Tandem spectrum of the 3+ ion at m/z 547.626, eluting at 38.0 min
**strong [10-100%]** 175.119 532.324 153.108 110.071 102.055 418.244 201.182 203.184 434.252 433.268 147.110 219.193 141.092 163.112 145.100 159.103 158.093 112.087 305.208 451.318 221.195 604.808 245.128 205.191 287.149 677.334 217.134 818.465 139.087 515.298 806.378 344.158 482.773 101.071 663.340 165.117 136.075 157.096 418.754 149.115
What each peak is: imm. Q = 101.07, imm. E = 102.06, imm. R-NH3 = 112.09, y1-NH3+ = 158.09, y1+ = 175.12, y6++ = 418.24, b1+ = 433.27, y7++ = 482.77, y4-NH3+ = 515.30, y4+ = 532.32, y9++ = 604.81, b3+ = 677.33, b4+ = 806.38, y6-NH3+ = 818.47
ID: [iTRAQ8plex]-QN[Deamidated]EEFRPFIR
Estimated confidence: favoured
Alternative assignments: [iTRAQ8plex]-Q[Deamidated]NEEFRPFIR, outside chance

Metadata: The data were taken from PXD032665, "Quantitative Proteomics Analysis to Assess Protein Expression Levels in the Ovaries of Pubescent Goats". The sample material stems from Capra hircus. Recorded for this sample: strain: Anhui white goat; material: ovary; itraq mix: prepubertal and pubertal ovaries. The proteins had been digested by trypsin. The experiment used Q Exactive HF as its mass spectrometer.